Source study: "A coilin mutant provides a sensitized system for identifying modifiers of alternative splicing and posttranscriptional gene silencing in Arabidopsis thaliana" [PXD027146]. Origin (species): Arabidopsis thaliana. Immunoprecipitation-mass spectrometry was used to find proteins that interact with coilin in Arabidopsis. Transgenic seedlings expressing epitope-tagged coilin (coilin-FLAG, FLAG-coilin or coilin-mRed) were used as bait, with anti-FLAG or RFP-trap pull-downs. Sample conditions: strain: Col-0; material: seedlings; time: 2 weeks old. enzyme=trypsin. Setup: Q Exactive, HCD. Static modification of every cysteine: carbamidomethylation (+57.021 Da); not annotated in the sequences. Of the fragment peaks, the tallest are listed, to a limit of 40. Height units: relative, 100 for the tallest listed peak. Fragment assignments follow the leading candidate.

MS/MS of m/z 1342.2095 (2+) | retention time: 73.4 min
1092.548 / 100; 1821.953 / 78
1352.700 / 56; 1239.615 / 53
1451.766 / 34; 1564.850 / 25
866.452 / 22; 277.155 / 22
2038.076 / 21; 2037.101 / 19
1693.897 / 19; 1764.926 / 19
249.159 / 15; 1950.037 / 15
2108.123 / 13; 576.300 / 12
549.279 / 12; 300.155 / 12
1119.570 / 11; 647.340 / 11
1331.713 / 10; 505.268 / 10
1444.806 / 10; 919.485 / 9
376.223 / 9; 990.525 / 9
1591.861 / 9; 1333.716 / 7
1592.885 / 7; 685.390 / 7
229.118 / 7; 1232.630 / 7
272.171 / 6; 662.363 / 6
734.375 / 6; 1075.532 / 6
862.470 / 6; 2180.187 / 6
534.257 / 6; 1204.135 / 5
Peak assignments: 1092.548 y10; 1821.953 y17; 1352.700 y12; 1239.615 y11; 1451.766 y13; 1564.850 y14; 866.452 y8; 277.155 b2; 2037.101 y19; 1693.897 y15; 1764.926 y16; 249.159 a2; 1950.037 y18; 2108.123 y20; 576.300 b5; 549.279 y5; 300.155 internal-VEA; 1119.570 b11; 647.340 b6; 1331.713 b13; 505.268 b4; 1444.806 b14; 919.485 b9; 376.223 b3; 990.525 b10; 1591.861 b15; 229.118 internal-VE; 272.171 y2; 662.363 y6; 734.375 b7; 1075.532 y10-NH3; 862.470 b8; 1204.135 y23++
Best match: YIVEAASKGAELVLFPEGFIGGYPR, very strong, 99%
PTMs: none; Chemical formula: C127H191N29O35; Calculated mass: 2682.4057 Da; Bond coverage: 18 of 24; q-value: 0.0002